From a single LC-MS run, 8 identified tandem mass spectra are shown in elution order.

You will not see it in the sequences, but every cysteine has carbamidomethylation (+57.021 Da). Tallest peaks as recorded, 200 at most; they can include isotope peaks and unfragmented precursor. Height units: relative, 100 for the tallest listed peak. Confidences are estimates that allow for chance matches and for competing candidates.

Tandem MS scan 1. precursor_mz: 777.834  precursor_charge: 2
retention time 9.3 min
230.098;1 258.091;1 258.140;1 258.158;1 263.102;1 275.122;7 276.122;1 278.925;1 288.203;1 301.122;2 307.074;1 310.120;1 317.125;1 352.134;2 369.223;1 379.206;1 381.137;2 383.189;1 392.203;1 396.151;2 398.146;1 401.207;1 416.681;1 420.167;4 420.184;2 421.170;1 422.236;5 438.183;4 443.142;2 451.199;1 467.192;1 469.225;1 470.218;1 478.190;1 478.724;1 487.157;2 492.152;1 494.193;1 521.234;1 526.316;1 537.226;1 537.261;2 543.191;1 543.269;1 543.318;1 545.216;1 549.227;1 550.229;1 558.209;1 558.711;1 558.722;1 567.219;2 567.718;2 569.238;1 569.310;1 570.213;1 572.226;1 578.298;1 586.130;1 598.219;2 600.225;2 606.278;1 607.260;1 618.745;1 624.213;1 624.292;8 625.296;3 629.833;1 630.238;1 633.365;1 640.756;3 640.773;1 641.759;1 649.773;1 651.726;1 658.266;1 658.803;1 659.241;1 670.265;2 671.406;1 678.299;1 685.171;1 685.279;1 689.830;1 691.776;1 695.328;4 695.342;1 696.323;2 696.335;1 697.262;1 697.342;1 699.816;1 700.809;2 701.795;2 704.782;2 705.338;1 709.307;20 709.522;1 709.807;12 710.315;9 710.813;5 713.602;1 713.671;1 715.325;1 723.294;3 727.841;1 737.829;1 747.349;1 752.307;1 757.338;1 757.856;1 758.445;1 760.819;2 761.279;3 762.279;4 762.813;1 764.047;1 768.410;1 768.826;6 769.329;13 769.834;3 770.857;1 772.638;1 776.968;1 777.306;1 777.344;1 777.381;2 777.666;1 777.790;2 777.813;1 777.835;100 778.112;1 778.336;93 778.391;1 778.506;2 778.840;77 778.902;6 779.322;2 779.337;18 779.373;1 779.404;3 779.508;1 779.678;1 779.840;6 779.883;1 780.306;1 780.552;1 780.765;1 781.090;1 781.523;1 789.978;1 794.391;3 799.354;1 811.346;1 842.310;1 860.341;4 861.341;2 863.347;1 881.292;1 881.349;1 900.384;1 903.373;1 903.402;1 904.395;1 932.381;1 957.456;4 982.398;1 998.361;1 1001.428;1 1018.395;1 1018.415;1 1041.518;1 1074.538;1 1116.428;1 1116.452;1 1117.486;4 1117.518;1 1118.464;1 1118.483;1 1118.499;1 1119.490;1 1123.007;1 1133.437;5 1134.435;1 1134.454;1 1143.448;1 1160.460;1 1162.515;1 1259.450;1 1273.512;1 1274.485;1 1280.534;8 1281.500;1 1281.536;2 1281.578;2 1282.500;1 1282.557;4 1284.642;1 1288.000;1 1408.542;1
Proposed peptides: {"HHYCYVASDFQK": "99%"}
Theoretical neutral mass: 1553.6721 Da
Share of listed intensity explained: 73%
Bond coverage: 11 of 11
Annotation:
422.236  y3
537.261  y4
624.292  y5
695.328  y6
794.391  y7
957.456  y8
1117.486  y9
1280.534  y10
640.773  y10(2+)
709.307  y11(2+)
275.122  b2
438.183  b3
598.219  b4
761.279  b5
860.341  b6
1018.415  b8
1133.437  b9
567.219  b9(2+)
640.756  b10(2+)
1408.542  b11
704.782  b11(2+)
258.140  y2-NH3
606.278  y5-H2O
607.260  y5-NH3
678.299  y6-NH3
420.167  b3-H2O
558.209  b9-H2O(2+)
768.826  precursor-H2O(2+)
769.329  precursor-NH3(2+)
777.835  precursor(2+)
263.102  int DF
421.170  int ASDF
478.190  int SDFQ
487.157  int YCY
624.213  int HYCY
558.711  b9-H2O(2+) iso1
567.718  b9(2+) iso1
625.296  y5 iso1
696.335  y6 iso1
697.342  y6 iso2
709.807  y11(2+) iso1
710.315  y11(2+) iso2
710.813  y11(2+) iso3
769.834  precursor-NH3(2+) iso1
778.336  precursor(2+) iso1
778.840  precursor(2+) iso2
779.337  precursor(2+) iso3
861.341  b6 iso1
1118.483  y9 iso1
1119.490  y9 iso2
1134.435  b9 iso1
1281.536  y10 iso1

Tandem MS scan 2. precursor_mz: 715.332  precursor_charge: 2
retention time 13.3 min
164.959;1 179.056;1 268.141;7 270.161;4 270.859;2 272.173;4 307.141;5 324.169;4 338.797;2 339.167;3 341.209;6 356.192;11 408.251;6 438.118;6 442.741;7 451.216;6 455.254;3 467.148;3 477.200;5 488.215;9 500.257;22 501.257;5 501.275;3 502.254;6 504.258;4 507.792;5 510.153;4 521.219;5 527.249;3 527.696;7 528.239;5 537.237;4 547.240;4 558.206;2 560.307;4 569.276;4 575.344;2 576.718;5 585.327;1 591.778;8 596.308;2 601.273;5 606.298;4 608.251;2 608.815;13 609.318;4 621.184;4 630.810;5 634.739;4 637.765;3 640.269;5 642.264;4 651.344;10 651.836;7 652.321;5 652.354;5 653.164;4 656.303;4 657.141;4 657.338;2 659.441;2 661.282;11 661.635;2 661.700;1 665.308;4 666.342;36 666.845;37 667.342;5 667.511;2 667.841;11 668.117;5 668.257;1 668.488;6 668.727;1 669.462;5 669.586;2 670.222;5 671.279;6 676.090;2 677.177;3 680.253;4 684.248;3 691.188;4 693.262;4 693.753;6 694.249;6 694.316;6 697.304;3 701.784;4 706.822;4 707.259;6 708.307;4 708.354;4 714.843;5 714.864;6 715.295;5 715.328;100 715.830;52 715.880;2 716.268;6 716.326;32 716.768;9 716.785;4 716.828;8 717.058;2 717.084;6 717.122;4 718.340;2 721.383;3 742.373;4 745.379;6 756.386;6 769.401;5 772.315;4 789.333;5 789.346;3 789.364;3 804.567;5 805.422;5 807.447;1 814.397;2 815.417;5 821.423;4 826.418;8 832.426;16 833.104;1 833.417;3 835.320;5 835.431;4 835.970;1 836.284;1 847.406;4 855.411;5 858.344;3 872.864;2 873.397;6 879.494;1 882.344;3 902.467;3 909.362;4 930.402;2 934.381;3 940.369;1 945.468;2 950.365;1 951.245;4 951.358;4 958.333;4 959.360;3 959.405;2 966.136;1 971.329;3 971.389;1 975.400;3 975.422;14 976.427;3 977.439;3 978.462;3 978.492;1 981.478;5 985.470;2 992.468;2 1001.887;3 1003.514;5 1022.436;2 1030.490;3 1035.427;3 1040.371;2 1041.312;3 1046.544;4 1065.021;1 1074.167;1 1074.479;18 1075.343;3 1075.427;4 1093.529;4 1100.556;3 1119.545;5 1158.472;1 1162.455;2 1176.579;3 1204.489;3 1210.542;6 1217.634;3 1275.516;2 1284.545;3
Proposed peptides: {"INQVWQNENER": "99%"}
Theoretical neutral mass: 1428.6746 Da
Share of listed intensity explained: 10%
Bond coverage: 5 of 10
Annotation:
547.240  y4
661.282  y5
789.333  y6
975.422  y7
488.215  y7(2+)
1074.479  y8
356.192  b3
455.254  b4
769.401  b6
772.315  y6-NH3
339.167  b3-NH3
706.822  precursor-NH3(2+)
976.427  y7 iso1
977.439  y7 iso2

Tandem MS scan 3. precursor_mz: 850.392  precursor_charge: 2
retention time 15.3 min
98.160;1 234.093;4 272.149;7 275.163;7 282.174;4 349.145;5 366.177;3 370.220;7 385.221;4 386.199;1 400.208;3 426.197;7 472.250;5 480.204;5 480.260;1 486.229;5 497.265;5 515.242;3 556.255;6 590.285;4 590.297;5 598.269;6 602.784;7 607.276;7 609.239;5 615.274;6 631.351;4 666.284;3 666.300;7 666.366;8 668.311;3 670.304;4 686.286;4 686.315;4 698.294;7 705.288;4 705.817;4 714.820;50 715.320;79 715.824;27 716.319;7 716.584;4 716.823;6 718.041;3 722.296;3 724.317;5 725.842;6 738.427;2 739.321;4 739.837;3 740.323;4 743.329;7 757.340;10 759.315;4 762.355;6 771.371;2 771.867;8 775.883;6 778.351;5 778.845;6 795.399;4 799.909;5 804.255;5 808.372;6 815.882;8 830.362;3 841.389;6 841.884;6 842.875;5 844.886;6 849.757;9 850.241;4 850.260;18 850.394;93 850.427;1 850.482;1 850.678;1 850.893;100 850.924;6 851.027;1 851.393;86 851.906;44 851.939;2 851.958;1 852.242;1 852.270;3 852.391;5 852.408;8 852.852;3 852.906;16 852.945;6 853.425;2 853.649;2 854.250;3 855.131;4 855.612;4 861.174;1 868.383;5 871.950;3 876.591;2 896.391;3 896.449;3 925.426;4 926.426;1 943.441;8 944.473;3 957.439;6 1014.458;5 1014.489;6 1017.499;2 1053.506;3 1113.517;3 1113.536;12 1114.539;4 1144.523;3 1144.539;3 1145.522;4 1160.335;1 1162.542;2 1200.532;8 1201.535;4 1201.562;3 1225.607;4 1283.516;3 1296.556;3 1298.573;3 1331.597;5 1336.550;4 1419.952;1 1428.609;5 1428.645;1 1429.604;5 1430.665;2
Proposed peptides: {"ASLPMGEGSISHEEQK": "99%"}
Theoretical neutral mass: 1698.7883 Da
Share of listed intensity explained: 35%
Bond coverage: 10 of 15
Annotation:
670.304  y5
757.340  y6
957.439  y8
1014.489  y9
1200.532  y11
1331.597  y12
666.300  y12(2+)
1428.645  y13
714.820  y13(2+)
771.371  y14(2+)
686.315  b7
743.329  b8
830.362  b9
943.441  b10
1296.556  b13
386.199  y3-H2O
515.242  y4-H2O
739.321  y6-H2O
705.817  y13-H2O(2+)
762.355  y14-H2O(2+)
668.311  b7-H2O
925.426  b10-H2O
841.389  precursor-H2O(2+)
850.394  precursor(2+)
715.320  y13(2+) iso1
715.824  y13(2+) iso2
716.319  y13(2+) iso3
841.884  precursor-H2O(2+) iso1
926.426  b10-H2O iso1
1201.535  y11 iso1

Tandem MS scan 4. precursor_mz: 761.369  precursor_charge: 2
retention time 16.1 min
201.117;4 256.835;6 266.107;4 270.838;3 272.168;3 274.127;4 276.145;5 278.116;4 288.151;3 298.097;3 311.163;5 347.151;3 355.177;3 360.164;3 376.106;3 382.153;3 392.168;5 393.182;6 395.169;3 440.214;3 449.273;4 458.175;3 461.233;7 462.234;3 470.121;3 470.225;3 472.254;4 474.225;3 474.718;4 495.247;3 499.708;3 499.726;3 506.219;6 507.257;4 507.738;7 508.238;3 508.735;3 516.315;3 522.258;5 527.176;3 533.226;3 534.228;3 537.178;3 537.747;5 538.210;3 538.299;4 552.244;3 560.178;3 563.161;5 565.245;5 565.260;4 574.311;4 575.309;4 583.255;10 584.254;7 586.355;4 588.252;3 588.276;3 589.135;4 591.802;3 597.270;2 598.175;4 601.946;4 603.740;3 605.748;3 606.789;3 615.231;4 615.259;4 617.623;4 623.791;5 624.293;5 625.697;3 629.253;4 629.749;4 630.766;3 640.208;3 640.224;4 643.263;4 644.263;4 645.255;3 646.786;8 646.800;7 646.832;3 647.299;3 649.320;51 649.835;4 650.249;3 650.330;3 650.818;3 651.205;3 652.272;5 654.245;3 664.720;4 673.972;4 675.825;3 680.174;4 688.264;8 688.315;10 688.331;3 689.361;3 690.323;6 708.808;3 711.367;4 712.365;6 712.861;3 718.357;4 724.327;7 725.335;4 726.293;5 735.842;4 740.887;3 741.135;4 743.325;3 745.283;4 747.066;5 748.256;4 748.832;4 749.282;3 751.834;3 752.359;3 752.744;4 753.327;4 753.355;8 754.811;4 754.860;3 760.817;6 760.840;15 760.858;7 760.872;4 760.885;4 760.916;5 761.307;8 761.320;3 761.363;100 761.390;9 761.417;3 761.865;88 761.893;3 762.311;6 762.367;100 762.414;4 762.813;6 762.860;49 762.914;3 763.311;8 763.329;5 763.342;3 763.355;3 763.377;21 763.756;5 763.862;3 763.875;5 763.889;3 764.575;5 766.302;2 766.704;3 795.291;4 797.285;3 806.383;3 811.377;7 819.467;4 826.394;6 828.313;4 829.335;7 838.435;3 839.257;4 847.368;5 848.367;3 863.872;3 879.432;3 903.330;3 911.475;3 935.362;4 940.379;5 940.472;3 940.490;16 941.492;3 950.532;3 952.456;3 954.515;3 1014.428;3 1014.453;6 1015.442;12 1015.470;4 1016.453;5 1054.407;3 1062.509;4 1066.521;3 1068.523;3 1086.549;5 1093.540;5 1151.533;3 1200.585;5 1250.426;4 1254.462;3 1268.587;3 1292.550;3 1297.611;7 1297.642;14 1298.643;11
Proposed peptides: {"SHPNFLDHINAEK": "99%"}
Theoretical neutral mass: 1520.7372 Da
Share of listed intensity explained: 38%
Bond coverage: 11 of 12
Annotation:
461.233  y4
574.311  y5
711.367  y6
826.394  y7
1086.549  y9
1200.585  y10
1297.642  y11
649.320  y11(2+)
583.255  b5
811.377  b7
474.718  b8(2+)
588.276  b10(2+)
623.791  b11(2+)
688.315  b12(2+)
1068.523  y9-H2O
591.802  y10-H2O(2+)
565.245  b5-H2O
522.258  b9-H2O(2+)
752.359  precursor-H2O(2+)
761.363  precursor(2+)
724.327  int PNFLDH
462.234  y4 iso1
584.254  b5 iso1
624.293  b11(2+) iso1
725.335  int PNFLDH iso1
761.865  precursor(2+) iso1
762.367  precursor(2+) iso2
1298.643  y11 iso1

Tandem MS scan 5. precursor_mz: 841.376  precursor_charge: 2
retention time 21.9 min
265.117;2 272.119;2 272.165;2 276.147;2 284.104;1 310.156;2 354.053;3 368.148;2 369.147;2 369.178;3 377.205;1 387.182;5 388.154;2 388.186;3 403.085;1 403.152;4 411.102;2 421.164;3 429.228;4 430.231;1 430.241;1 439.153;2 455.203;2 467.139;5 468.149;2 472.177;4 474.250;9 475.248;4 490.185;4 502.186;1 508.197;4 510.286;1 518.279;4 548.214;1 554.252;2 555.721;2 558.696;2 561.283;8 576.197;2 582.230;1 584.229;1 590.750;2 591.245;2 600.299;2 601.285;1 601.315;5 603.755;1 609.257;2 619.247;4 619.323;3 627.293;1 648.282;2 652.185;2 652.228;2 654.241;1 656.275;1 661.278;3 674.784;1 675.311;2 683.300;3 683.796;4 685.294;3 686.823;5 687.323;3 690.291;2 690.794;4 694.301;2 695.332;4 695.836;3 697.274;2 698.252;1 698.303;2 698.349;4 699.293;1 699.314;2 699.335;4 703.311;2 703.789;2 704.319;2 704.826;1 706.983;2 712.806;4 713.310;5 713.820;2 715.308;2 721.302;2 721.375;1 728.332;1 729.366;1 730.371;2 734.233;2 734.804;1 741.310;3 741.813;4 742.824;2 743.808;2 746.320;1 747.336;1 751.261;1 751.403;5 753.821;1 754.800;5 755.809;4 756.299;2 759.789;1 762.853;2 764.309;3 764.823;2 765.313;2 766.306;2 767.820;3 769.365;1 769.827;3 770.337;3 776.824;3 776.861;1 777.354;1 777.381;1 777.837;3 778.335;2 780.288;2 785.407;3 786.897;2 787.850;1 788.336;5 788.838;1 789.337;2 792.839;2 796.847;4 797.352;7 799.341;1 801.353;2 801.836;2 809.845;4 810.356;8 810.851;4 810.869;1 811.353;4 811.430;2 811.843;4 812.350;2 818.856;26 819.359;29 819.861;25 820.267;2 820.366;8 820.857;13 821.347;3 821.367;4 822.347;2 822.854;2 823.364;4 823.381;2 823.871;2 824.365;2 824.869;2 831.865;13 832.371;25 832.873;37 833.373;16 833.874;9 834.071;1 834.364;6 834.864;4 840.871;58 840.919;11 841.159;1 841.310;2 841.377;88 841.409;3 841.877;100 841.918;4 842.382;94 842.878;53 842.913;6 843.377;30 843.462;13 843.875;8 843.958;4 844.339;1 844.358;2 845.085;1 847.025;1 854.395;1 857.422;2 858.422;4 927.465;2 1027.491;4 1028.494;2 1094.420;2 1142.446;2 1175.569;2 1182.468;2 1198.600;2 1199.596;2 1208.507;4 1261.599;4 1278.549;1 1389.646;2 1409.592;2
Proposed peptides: {"EYQSFTDLHSPTEK": "99%"}
Theoretical neutral mass: 1680.7631 Da
Share of listed intensity explained: 44%
Bond coverage: 11 of 13
Annotation:
377.205  y3
474.250  y4
561.283  y5
698.349  y6
811.430  y7
1027.491  y9
1261.599  y11
1389.646  y12
695.332  y12(2+)
776.861  y13(2+)
421.164  b3
508.197  b4
756.299  b6
1208.507  b10
686.823  y12-NH3(2+)
403.152  b3-H2O
490.185  b4-H2O
265.117  a2
832.371  precursor-H2O(2+)
832.873  precursor-NH3(2+)
841.377  precursor(2+)
687.323  y12-NH3(2+) iso1
695.836  y12(2+) iso1
833.373  precursor-NH3(2+) iso1
833.874  precursor-NH3(2+) iso2
841.877  precursor(2+) iso1
842.382  precursor(2+) iso2
842.878  precursor(2+) iso3
1028.494  y9 iso1

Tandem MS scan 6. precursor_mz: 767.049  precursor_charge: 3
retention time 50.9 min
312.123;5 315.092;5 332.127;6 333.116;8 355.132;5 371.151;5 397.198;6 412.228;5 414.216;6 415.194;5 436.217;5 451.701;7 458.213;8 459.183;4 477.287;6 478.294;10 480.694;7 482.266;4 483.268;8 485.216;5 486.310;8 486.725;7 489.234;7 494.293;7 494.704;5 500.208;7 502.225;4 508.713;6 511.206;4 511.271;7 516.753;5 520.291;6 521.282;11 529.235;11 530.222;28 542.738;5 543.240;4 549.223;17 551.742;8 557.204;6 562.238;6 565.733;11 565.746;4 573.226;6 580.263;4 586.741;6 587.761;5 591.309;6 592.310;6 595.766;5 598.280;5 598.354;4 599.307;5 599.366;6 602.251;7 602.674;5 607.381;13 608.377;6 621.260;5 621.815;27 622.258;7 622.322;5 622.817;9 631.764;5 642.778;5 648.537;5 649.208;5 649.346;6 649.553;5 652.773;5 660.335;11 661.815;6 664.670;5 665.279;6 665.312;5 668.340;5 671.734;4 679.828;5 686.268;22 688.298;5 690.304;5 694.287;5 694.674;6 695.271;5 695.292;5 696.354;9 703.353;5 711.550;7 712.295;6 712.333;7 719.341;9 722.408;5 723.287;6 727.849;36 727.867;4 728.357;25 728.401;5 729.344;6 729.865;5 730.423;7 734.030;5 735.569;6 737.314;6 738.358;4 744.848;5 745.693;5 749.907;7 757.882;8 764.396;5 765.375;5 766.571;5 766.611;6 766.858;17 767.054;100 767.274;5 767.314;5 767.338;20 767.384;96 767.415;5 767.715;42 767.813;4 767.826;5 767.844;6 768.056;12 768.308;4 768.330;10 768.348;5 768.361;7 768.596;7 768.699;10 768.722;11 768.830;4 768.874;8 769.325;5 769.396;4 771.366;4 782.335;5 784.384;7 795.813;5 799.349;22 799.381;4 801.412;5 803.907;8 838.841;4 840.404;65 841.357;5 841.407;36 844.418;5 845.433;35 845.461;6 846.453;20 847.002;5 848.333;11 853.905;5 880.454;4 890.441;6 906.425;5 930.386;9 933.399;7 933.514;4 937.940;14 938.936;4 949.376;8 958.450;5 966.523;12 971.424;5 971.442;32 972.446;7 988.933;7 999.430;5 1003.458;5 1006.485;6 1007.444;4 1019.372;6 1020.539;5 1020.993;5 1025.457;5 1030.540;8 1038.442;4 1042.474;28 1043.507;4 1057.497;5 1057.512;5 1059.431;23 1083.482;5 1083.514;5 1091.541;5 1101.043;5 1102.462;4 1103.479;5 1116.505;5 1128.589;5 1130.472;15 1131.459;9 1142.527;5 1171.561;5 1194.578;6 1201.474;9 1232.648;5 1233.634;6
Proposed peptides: {"VTYRPLDPDNYDKDLSFIK": "90%"}
Theoretical neutral mass: 2298.1532 Da
Share of listed intensity explained: 17%
Bond coverage: 10 of 18
Annotation:
494.293  y4
607.381  y5
722.408  y6
483.268  y8(2+)
1128.589  y9
621.815  y10(2+)
727.849  y12(2+)
890.441  y15(2+)
734.030  y18(3+)
520.291  b4
730.423  b6
845.461  b7
1057.512  b9
1171.561  b10
719.341  y12-NH3(2+)
1091.541  y18-H2O(2+)
414.216  b7-H2O(2+)
937.940  b16-H2O(2+)
767.054  precursor(3+)
622.322  y10(2+) iso1
728.357  y12(2+) iso1

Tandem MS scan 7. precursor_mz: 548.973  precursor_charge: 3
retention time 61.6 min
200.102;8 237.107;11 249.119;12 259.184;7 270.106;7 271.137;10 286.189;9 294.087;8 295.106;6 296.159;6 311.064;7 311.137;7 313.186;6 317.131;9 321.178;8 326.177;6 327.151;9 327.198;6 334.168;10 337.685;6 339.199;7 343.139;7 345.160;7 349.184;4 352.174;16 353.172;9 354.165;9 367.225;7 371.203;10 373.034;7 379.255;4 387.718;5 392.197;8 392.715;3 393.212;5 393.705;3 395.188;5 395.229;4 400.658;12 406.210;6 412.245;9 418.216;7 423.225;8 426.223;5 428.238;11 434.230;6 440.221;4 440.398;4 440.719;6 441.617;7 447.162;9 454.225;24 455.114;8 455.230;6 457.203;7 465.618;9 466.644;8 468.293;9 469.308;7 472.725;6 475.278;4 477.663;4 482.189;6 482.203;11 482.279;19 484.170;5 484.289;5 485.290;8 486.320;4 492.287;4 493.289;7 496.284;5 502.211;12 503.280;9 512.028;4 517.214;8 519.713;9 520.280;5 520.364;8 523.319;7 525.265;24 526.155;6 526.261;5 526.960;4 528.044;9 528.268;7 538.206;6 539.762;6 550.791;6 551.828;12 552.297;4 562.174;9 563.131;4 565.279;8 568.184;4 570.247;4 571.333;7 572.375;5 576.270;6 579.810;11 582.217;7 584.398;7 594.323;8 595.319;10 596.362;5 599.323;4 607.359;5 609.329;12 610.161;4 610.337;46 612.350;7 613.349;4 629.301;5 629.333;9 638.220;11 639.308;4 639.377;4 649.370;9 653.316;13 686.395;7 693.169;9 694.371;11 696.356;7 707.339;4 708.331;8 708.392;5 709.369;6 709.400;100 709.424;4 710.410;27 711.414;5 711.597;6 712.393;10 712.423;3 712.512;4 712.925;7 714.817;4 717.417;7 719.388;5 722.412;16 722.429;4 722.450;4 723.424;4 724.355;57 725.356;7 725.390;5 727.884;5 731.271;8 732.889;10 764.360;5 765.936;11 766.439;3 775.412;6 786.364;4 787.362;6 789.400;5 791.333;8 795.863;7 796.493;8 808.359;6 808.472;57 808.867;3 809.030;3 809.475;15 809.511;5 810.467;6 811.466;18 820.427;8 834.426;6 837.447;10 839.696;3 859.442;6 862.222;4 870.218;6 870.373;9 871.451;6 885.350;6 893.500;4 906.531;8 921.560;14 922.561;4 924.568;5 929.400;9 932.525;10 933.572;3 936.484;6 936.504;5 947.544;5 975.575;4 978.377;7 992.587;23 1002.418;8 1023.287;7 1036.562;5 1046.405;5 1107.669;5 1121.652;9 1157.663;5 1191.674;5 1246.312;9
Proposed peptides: {"DPGALAQALVVQLGHR": "98%"}
Theoretical neutral mass: 1643.9107 Da
Share of listed intensity explained: 32%
Bond coverage: 9 of 15
Annotation:
482.279  y4
610.337  y5
709.400  y6
808.472  y7
921.560  y8
992.587  y9
1191.674  y11
270.106  b3
454.225  b5
525.265  b6
653.316  b7
724.355  b8
837.447  b9
936.504  b10
352.174  y3-NH3
975.575  y9-NH3
708.392  y14-NH3(2+)
707.339  b8-NH3
820.427  b9-NH3
696.356  a8
271.137  int AQA
313.186  int LAQ
327.198  int VVQ
339.199  int PGAL
455.230  b5 iso1
710.410  y6 iso1
711.414  y6 iso2
712.423  y6 iso3
725.356  b8 iso1
809.475  y7 iso1
922.561  y8 iso1

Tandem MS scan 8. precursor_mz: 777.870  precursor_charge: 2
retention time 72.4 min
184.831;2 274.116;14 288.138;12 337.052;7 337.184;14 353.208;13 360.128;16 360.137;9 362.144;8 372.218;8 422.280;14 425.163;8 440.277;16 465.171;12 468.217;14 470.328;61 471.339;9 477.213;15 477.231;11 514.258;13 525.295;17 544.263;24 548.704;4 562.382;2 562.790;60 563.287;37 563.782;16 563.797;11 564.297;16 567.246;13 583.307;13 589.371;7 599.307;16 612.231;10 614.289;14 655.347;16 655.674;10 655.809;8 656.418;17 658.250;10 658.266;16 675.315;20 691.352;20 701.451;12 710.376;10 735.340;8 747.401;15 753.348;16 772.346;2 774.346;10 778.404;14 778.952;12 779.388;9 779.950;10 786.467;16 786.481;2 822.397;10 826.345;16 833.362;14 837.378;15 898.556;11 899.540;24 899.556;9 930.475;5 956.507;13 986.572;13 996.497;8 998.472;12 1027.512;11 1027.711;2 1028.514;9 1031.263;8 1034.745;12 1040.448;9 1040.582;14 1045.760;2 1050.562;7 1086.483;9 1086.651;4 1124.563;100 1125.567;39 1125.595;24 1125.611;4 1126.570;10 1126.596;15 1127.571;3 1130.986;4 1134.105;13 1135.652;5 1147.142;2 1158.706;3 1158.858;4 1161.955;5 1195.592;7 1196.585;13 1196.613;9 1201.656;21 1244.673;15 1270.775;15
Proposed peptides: {"[Acetyl]-MWAPPAAIMGDGPAK": "99%"}
Theoretical neutral mass: 1553.7371 Da
Share of listed intensity explained: 31%
Bond coverage: 8 of 14
Annotation:
372.218  y4
544.263  y6
675.315  y7
930.475  y10
1027.512  y11
514.258  y11(2+)
1124.563  y12
562.790  y12(2+)
1195.592  y13
691.352  y14(2+)
360.137  b2
658.266  y7-NH3
337.184  int APPA
563.287  y12(2+) iso1
1028.514  y11 iso1
1125.567  y12 iso1
1126.570  y12 iso2
1127.571  y12 iso3

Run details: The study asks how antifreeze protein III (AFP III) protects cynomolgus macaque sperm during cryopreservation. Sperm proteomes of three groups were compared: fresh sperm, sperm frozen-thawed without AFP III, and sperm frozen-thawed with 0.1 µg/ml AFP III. Peptides were produced with trypsin as the protease. Instrument = timsTOF Pro.